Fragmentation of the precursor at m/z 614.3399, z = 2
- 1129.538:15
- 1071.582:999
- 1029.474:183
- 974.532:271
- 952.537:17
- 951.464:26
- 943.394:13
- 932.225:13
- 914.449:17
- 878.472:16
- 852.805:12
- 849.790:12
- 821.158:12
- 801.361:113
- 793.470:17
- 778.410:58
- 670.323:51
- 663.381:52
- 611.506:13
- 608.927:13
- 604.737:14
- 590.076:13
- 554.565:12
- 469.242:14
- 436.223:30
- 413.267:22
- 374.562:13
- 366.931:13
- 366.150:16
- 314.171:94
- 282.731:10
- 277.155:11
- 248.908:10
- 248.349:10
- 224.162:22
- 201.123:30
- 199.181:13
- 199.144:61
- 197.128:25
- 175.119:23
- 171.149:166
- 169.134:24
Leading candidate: GVPPVDIVFER (near certain, 99%)
PTMs: none
From protein: General transcription factor 3C polypeptide 1 (Gtf3c1, Q8K284)
Species: Mus musculus
Observed mass: 1226.665 Da
Order not shown by the fragments: G1-V2, P4-V5, I7-E10
Marked peaks:
- 1129.538:15 [?]
- 1071.582:999 [y9+]
- 1029.474:183 [?]
- 974.532:271 [y8+]
- 952.537:17 [?]
- 951.464:26 [?]
- 943.394:13 [?]
- 932.225:13 [?]
- 914.449:17 [?]
- 878.472:16 [?]
- 852.805:12 [?]
- 849.790:12 [?]
- 821.158:12 [?]
- 801.361:113 [?]
- 793.470:17 [?]
- 778.410:58 [y6+]
- 670.323:51 [?]
- 663.381:52 [y5+]
- 611.506:13 [?]
- 608.927:13 [?]
- 604.737:14 [?]
- 590.076:13 [?]
- 554.565:12 [?]
- 469.242:14 [?]
- 436.223:30 [?]
- 413.267:22 [?]
- 374.562:13 [?]
- 366.931:13 [?]
- 366.150:16 [?]
- 314.171:94 [?]
- 282.731:10 [?]
- 277.155:11 [?]
- 248.908:10 [?]
- 248.349:10 [?]
- 224.162:22 [?]
- 201.123:30 [?]
- 199.181:13 [?]
- 199.144:61 [?]
- 197.128:25 [internal VP]
- 175.119:23 [y1+]
- 171.149:166 [?]
- 169.134:24 [internal VP-CO]

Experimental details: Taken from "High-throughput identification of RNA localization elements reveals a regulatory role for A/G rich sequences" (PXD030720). Source species: Mus musculus. Experimental condition: material: RNA pull-down eluate from differentiated neuronal cell lysate; extract: desthiobiotinylated RNA affinity purification. Digestion was done with trypsin. Source instrument: Q Exactive HF. The software merged each recognised isotope cluster into one peak at charge 1.